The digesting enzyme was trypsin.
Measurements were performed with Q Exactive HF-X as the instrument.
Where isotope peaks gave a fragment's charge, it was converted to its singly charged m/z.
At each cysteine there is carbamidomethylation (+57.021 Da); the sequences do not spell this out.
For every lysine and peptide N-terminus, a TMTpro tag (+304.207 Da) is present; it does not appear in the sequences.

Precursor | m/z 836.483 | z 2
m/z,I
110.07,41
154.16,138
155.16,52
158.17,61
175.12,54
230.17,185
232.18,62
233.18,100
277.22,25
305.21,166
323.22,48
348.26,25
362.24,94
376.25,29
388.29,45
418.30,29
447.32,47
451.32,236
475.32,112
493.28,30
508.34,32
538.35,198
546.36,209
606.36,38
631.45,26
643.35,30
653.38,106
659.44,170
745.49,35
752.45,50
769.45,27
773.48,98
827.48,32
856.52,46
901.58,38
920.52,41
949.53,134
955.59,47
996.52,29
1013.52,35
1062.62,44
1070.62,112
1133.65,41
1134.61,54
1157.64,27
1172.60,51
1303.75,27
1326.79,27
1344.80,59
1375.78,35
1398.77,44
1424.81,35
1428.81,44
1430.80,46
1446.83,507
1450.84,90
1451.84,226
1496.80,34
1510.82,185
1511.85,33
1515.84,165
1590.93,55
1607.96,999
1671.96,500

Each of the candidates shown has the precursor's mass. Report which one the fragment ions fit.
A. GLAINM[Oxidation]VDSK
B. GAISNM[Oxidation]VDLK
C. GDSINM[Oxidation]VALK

Option A: GLAINM[Oxidation]VDSK.

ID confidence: 0.99
Marked peaks:
y1+ 451.32
y2+ 538.35
y3+ 653.38
y4+ 752.45
y6+ 1013.52
b1+ 362.24
b2+ 475.32
b3+ 546.36
b4+ 659.44
b5+ 773.48
b6+ 920.52
b8+ 1134.61
y6-CH4SO+ 949.53
y7-CH4SO+ 1062.62
y8-CH4SO+ 1133.65
b6-CH4SO+ 856.52
b7-CH4SO+ 955.59
b8-CH4SO+ 1070.62
b9-CH4SO+ 1157.64
a2+ 447.32
a4+ 631.45
a5+ 745.49
precursor-H2O++ 827.48
precursor+ 1671.96
whole tag 305.21